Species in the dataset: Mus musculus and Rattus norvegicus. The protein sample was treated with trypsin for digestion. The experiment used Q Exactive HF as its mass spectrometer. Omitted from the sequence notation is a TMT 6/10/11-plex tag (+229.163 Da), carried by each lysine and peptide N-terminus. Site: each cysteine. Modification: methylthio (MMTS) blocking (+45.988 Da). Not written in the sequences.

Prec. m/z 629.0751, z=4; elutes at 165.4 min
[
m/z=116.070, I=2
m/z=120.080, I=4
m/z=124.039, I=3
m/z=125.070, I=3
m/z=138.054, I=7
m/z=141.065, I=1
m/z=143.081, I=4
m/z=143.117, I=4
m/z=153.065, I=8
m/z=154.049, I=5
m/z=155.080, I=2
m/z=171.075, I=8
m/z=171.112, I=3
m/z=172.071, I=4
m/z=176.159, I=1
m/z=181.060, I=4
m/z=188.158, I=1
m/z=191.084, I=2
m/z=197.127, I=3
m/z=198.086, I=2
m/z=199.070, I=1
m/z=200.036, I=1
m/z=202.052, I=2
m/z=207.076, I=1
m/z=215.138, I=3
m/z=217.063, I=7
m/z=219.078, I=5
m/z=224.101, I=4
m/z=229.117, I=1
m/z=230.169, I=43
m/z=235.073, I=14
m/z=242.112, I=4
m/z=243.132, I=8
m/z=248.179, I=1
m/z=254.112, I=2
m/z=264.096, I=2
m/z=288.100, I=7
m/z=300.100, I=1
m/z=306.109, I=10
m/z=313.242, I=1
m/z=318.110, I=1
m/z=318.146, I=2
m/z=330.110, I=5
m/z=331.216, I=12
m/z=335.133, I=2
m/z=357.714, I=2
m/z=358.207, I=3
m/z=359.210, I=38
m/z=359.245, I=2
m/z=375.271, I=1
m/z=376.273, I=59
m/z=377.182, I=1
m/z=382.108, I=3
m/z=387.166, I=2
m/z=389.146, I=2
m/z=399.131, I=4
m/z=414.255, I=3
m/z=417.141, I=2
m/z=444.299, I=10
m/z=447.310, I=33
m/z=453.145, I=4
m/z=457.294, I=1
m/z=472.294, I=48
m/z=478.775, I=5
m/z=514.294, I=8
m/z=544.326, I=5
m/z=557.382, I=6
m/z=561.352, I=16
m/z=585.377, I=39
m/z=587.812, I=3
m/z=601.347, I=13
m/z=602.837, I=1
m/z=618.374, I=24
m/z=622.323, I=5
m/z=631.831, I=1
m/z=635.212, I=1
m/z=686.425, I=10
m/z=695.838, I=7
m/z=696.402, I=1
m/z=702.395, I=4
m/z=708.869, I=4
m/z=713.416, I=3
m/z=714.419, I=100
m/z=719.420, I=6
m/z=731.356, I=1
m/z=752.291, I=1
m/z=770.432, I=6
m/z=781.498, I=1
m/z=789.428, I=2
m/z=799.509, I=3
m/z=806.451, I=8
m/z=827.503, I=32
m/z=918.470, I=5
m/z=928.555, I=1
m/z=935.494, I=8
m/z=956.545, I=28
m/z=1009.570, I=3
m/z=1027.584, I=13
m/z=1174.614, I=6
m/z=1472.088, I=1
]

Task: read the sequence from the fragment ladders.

Precursor neutral mass is 2512.271 Da (m/z 629.0751, charge state 4+).

y series, C-terminal residue first, counted from water plus a proton (19.018):
y1 376.273: +357.255 = K(+229.16)
y2 447.310: +71.037 = A
y3 561.352: +114.042 = N
y4 618.374: +57.022 = G
y5 719.420: +101.046 = T
y6 806.451: +87.031 = S
y7 935.494: +129.043 = E
Last y ion to MH+: 1577.78 = a stretch of undetermined residues

b-ion series, N-terminus onward, starting at 1.007 (a proton):
b1 359.210: +358.203 = E with the terminal +229.16
b2 472.294: +113.084 = L/I
b3 585.377: +113.083 = L/I
b4 714.419: +129.042 = E
b5 827.503: +113.084 = L/I
b6 956.545: +129.042 = E
b7 1027.584: +71.039 = A
b8 1174.614: +147.030 = M(+15.99)

b 1174.614 plus y 935.494 differs from the neutral mass plus two protons by 404.18 = a stretch of undetermined residues

The steps fix ELLELEAM(ox){404.18}ESTGNAK, where a mass stands for residues that they leave open. Any L could be I.

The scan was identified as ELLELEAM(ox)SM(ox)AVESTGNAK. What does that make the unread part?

404.18 Da is SM(ox)AV, whose residues add up to 404.173.
Its calculated mass is 2512.281 Da, and the precursor gives 2512.271.

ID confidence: confident, 99%
Annotated peaks: 714.419: b4 | 376.273: y1 | 472.294: b2 | 230.169: tag ion | 585.377: b3 | 359.210: b1 | 447.310: y2 | 827.503: b5 | 956.545: b6 | 618.374: y4 | 561.352: y3 | 235.073: int(M(ox)S) | 601.347: y4-NH3 | 1027.584: b7 | 331.216: a1 | 444.299: a2 | 306.109: int(AM(ox)S) | 686.425: a4 | 243.132: int(LE) | 806.451: y6 | 935.494: y7 | 288.100: int(AM(ox)S-H2O) | 217.063: int(M(ox)S-H2O) | 1174.614: b8 | 719.420: y5 | 557.382: a3 | 219.078: int(AM(ox)) | 544.326: y3-NH3 | 918.470: y7-NH3 | 702.395: y5-NH3 | 172.071: int(GN) | 453.145: int(AM(ox)SM(ox)) | 143.117: int(AV-CO) | 382.108: int(M(ox)SM(ox)) | 215.138: int(LE-CO) | 171.112: int(AV) | 799.509: a5 | 1009.570: b7-H2O | 359.245: y1-NH3 | 191.084: int(AM(ox)-CO) | 318.146: int(M(ox)AV) | 789.428: y6-NH3 | 928.555: a6 | 229.117: int(VE) | 696.402: b4-H2O